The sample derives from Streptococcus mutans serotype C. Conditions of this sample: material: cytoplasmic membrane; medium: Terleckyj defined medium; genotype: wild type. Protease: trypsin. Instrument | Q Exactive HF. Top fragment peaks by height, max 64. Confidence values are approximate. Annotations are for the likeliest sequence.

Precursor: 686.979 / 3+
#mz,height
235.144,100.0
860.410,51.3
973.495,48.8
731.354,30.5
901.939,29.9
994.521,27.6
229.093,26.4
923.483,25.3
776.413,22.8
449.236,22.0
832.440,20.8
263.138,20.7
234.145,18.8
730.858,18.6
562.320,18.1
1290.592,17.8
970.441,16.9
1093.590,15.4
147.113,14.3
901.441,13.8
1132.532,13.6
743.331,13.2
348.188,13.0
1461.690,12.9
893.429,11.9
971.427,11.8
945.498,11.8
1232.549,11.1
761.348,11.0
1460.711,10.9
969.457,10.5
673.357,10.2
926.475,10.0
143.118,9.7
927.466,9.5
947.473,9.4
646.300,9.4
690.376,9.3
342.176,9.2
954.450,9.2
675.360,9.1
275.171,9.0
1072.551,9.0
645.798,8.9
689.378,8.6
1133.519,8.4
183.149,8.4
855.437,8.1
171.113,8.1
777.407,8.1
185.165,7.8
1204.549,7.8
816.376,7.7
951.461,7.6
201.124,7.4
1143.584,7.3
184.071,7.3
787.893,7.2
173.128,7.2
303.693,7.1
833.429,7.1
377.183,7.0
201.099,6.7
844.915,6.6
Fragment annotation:
147.11 y1 +K
275.17 y3 +AG
893.43 y8-NH3
Match: MTPILC[+57.0215]C[+57.0215]GESLETYEAGK
Confidence: 0.60
Alternatives: none of these (0.40)